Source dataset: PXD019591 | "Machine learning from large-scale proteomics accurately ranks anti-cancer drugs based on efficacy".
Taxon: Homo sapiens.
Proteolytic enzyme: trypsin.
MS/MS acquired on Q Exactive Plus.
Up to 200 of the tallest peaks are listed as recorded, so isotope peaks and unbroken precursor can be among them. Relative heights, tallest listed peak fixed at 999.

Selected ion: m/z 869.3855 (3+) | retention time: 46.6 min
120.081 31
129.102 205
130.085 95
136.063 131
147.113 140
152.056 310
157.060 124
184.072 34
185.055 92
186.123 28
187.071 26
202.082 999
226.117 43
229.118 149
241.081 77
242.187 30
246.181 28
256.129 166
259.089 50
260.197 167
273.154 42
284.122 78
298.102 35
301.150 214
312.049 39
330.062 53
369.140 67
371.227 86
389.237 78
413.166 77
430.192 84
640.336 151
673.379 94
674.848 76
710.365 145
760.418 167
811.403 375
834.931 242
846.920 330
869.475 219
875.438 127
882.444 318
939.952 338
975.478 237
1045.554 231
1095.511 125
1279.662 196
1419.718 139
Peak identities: 147.113 is y1, 260.197 is y2, 389.237 is y3, 760.418 is y7, 875.438 is y8, 1045.554 is y10, 1279.662 is y12, 640.336 is y12²⁺, 202.082 is b2, 301.150 is b3, 430.192 is b4, 129.102 is y1-H2O, 130.085 is y1-NH3, 242.187 is y2-H2O, 371.227 is y3-H2O, 674.848 is y13-H3PO4²⁺, 1419.718 is y14-H3PO4, 710.365 is y14-H3PO4²⁺, 811.403 is y16-H3PO4²⁺, 846.920 is y17-H3PO4²⁺, 882.444 is y18-H3PO4²⁺, 939.952 is y19-H3PO4²⁺, 975.478 is y20-H3PO4²⁺, 184.072 is b2-H2O, 185.055 is b2-NH3, 284.122 is b3-NH3, 413.166 is b4-NH3, 273.154 is a3, 187.071 is internal AD, 229.118 is internal VE
Assignment: SNVEEADAAMAAS[Phospho]PHAVDGNTVELK (high)
Modifications: phosphorylation on S13; Precursor error: -0.8 ppm; Share of listed intensity explained: 74%; Source protein: Heterogeneous nuclear ribonucleoprotein A0 (HNRNPA0, Q13151); Location: 56-80; Protein's organism: Homo sapiens; Termini: one end was not made by the enzyme; Order not shown by the fragments: S1-N2, E5-S13, P14-H15, A16-V17, G19-V22